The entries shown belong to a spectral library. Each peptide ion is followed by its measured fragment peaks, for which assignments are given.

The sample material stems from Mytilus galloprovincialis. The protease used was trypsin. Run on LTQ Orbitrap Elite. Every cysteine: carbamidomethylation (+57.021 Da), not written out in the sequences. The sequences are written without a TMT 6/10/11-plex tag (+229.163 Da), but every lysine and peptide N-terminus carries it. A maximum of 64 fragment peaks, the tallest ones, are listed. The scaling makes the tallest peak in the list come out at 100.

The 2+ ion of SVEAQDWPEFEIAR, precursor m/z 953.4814
110.070	9	?
120.080	11	Imm-F
159.091	26	Imm-W
173.149	7	?
175.119	48	y1
176.159	11	?
188.160	11	?
199.107	15	?
227.102	28	?
229.129	10	y2-NH3
230.170	79	tag ion
244.092	10	?
253.242	32	?
253.254	30	?
257.255	62	?
257.268	77	?
259.262	83	?
261.268	81	?
277.118	22	?
289.206	23	a1
302.112	8	?
315.129	9	internal AQD
317.202	44	b1
359.240	16	y3
374.169	21	internal PEF
388.275	19	a2
416.270	14	b2
475.216	10	?
488.281	9	y4
503.214	30	internal PEFE
517.317	8	a3
545.313	49	b3
616.295	13	internal PEFEI
616.347	23	b4
635.351	26	y5
716.410	14	a5
744.405	8	b5
857.122	8	?
859.434	100	b6
861.443	34	y7
878.258	7	?
905.177	8	?
1043.868	10	?
1045.504	12	b7
1047.520	89	y8
1059.999	9	?
1119.926	9	?
1125.123	8	?
1127.615	9	?
1162.535	18	y9
1258.902	9	?
1289.408	9	?
1361.628	19	y11
1429.778	11	?
1511.489	13	?
1638.165	11	?
1705.250	13	?
1730.776	15	?
1733.815	12	?
1748.823	33	?
1749.798	17	?
1752.374	16	?
1806.460	11	?
1810.696	11	?
Confidence: 99%

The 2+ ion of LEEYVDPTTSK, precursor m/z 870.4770
136.075	6	Imm-Y
173.149	5	?
175.119	8	?
176.160	5	?
186.153	7	?
188.160	8	?
230.170	100	tag ion
253.241	52	?
253.254	44	?
255.248	46	?
255.260	48	?
257.255	69	?
259.092	6	?
259.140	5	?
259.261	58	?
259.274	60	?
261.268	60	?
315.259	18	a1
343.254	18	b1
365.237	6	?
376.276	11	y1
393.233	10	?
444.302	7	a2
463.308	10	y2
472.296	22	b2
533.304	18	?
564.353	7	y3
573.346	10	a3
601.339	33	b3
648.332	9	?
736.407	13	a4
762.455	44	y5
764.402	23	b4
852.406	13	?
863.472	11	b5
877.482	7	y6
978.496	28	b6
Confidence: 99%

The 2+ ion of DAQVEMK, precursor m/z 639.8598
110.071	25	?
120.081	6	?
132.141	3	?
173.150	3	?
175.119	2	?
175.156	2	?
186.153	3	?
188.160	11	?
200.103	2	?
229.166	2	?
230.170	81	tag ion
248.181	4	?
251.247	44	?
253.254	53	?
257.255	76	?
257.268	62	?
259.261	93	?
259.274	76	?
261.269	100	?
273.176	2	?
273.212	6	?
330.270	2	?
345.197	20	b1
351.311	7	?
358.229	6	?
365.238	7	?
376.276	17	y1
388.240	6	a2
393.234	8	?
416.234	8	b2
435.292	2	?
444.277	3	?
464.271	3	?
472.271	17	?
478.742	2	?
490.318	8	?
507.315	8	y2
516.297	8	a3
539.339	8	?
544.292	21	b3
591.345	17	?
615.367	5	a4
619.339	25	?
636.358	8	y3
643.361	7	b4
660.423	4	?
711.376	2	?
728.404	9	?
735.425	5	y4
739.328	9	?
744.404	2	a5
756.401	12	?
772.404	10	b5
874.390	2	?
885.425	3	b6-H2O
903.440	2	b6
934.516	4	y6
1049.539	2	?
1119.522	2	?
1120.516	5	?
1121.567	7	?
1122.533	4	?
1124.578	3	?
1278.717	10	prec
Confidence: 98%